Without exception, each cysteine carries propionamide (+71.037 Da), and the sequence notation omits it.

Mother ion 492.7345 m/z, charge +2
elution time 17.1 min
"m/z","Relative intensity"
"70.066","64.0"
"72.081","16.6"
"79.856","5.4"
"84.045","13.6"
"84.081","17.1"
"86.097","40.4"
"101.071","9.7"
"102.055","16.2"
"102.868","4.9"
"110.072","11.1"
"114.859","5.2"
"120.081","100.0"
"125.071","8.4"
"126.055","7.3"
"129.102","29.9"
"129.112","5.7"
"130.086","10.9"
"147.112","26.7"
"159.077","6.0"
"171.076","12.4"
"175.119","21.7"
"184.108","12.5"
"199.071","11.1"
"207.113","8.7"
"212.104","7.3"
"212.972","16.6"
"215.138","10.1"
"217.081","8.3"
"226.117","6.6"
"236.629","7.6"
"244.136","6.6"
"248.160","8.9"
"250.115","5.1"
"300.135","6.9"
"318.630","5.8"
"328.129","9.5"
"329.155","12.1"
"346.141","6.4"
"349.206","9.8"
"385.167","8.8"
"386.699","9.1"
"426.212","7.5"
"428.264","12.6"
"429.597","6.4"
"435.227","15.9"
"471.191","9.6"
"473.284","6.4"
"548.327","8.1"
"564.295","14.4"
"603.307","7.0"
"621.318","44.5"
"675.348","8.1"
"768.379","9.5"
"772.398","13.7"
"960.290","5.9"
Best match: ESFGSQTTK
Match confidence: confident, 99%
Modified residues: none
Cleavages seen: 6 of 8
From protein: WD repeat-containing protein 91 (WDR91, Q2HJE1)
Residues: 292-300
Organism: Bos taurus
Precursor neutral mass: 983.454 Da
Stretches of unproven order: E1-S2, S5-Q6
Assignments:
E-H2O immonium 84.045
K-NH3 immonium 84.081
Q immonium 101.071
a1 102.055
F immonium 120.081
y1-H2O 129.102
y1-NH3 130.086
y1 147.112
b2-H2O 199.071
b2 217.081
y2 248.160
b3-H2O 346.141
y3 349.206
y5 564.295
y6-H2O 603.307
y6 621.318
y7 768.379

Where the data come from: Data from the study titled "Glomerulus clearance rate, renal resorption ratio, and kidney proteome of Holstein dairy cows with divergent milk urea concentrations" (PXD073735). The sample comes from Bos taurus. Sample conditions: strain: German Holstein; material: kidney cortex and medulla; medium: total mixed ration, 15% crude protein. Digestion: trypsin. Instrument | Q Exactive HF.